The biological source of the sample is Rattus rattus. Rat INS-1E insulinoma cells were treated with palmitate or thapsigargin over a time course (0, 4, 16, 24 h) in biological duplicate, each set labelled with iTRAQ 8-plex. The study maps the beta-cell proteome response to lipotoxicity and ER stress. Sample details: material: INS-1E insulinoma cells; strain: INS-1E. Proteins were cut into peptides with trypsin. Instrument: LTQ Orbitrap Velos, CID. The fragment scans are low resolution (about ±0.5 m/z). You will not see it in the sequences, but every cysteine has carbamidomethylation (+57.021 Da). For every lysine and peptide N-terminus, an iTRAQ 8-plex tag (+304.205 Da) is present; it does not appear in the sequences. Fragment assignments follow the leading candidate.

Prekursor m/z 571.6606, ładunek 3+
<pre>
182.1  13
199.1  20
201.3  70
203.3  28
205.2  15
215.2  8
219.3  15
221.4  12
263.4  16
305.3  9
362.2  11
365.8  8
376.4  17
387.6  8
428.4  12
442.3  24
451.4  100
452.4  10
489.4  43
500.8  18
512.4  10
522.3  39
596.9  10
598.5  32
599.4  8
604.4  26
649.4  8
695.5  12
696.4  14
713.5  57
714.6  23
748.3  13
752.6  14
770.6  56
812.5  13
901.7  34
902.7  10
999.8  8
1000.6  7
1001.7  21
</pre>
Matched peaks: 451.4 is y1, 598.5 is y2, 713.5 is y3, 812.5 is y4, 376.4 is b1, 489.4 is b2, 604.4 is b3, 901.7 is b6, 1000.6 is b7, 500.8 is b7^2, 695.5 is y3-H2O, 696.4 is y3-NH3, 442.3 is b6-H2O^2, 452.4 is y1+i, 599.4 is y2+i, 714.6 is y3+i, 902.7 is b6+i
Potential peptides:
* AIDPSLVDM(ox)K [0.99]
PTMs: oxidation on M9
Chemical formula: C61[13C]14H129N17[15N]2O23S
Calculated mass: 1711.9640 Da
Share of listed intensity explained: 51%
Cleavages seen: 7 of 9
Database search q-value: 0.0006
Observed mass: 1711.960 Da
Order not shown by the fragments: P4-L6